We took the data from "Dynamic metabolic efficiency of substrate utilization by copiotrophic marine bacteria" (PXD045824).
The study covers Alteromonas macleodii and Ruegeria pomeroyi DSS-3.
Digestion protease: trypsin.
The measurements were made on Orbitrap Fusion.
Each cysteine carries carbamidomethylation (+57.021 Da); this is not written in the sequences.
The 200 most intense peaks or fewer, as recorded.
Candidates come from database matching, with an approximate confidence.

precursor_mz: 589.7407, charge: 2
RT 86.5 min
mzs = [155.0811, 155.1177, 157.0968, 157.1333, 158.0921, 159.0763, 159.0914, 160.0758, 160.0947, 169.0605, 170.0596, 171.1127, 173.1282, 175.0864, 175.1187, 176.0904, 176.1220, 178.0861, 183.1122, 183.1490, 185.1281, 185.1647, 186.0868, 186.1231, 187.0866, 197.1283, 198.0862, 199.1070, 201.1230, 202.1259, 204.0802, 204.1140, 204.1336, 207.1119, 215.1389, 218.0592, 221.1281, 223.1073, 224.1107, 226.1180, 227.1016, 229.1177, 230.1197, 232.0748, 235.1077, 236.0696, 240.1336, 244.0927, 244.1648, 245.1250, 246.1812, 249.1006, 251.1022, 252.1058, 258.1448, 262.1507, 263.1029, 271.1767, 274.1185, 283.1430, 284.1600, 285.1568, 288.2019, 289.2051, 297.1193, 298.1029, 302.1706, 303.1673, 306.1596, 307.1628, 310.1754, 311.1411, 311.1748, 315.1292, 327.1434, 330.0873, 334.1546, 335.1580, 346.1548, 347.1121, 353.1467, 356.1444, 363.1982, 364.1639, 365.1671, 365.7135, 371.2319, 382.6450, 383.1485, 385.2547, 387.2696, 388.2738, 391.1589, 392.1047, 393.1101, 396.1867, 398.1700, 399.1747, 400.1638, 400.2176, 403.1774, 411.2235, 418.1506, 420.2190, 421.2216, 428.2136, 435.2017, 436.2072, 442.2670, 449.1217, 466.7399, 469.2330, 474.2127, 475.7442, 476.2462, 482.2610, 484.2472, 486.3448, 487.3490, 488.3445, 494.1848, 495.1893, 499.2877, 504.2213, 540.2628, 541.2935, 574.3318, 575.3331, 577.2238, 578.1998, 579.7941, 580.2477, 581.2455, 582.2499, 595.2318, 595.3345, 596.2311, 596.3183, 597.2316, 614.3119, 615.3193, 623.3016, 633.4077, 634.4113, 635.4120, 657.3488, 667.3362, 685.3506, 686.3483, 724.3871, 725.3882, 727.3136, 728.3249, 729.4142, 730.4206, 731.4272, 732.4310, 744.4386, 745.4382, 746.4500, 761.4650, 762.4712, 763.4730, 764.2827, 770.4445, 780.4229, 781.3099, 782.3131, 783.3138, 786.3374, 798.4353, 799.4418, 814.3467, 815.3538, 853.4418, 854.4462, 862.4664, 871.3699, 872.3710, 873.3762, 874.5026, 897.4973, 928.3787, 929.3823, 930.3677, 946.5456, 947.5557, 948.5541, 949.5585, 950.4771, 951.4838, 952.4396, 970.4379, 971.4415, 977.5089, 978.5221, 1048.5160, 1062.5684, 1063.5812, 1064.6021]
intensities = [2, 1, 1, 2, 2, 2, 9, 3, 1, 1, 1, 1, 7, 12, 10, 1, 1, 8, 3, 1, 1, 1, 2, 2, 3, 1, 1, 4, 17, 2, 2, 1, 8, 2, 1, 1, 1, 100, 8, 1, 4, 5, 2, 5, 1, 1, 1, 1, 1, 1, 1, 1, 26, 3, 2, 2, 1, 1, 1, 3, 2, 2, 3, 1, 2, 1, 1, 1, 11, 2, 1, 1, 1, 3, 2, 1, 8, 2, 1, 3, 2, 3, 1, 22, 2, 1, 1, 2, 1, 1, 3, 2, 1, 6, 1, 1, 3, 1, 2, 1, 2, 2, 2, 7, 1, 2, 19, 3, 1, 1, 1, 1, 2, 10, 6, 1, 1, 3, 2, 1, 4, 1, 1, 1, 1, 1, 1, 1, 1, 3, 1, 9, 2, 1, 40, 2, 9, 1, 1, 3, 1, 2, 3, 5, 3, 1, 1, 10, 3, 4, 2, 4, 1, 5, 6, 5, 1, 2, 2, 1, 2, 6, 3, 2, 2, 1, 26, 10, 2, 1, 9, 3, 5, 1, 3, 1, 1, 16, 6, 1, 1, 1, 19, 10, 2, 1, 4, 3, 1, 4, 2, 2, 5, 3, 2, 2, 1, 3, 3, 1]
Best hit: SYFWCACGK
Assignment confidence: 0.99
Mods: only the fixed ones; Mass error: -1.4 ppm; Backbone bonds with an ion: 6 of 8; Taxon: Ruegeria pomeroyi
What each peak is:
- imm. W, 159.0914
- imm. W 13C, 160.0947
- y2-H2O+, 186.1231
- internal-CA-CO, 204.0802
- y2+, 204.1336
- internal-CG, 218.0592
- a2+, 223.1073
- a2+ 13C, 224.1107
- internal-CA, 232.0748
- b2+, 251.1022
- b2+ 13C, 252.1058
- internal-YF-CO, 283.1430
- internal-FW-CO, 306.1596
- internal-FW-CO 13C, 307.1628
- internal-YF, 311.1411
- internal-FW, 334.1546
- internal-FW 13C, 335.1580
- y3-H2O+, 346.1548
- y3+, 364.1639
- y3+ 13C, 365.1671
- y6-NH3++, 382.6450
- y6-NH3++ 13C, 383.1485
- y6++, 391.1589
- internal-CAC, 392.1047
- internal-CAC 13C, 393.1101
- b3+, 398.1700
- b3+ 13C, 399.1747
- internal-WCA, 418.1506
- y4+, 435.2017
- y4+ 13C, 436.2072
- internal-FWC, 494.1848
- internal-FWC 13C, 495.1893
- y5-NH3+, 578.1998
- y5+, 595.2318
- y5+ 13C, 596.2311
- y5+ 13C2, 597.2316
- y6-NH3+, 764.2827
- y6+, 781.3099
- y6+ 13C, 782.3131
- y6+ 13C2, 783.3138
- y7+, 928.3787
- y7+ 13C, 929.3823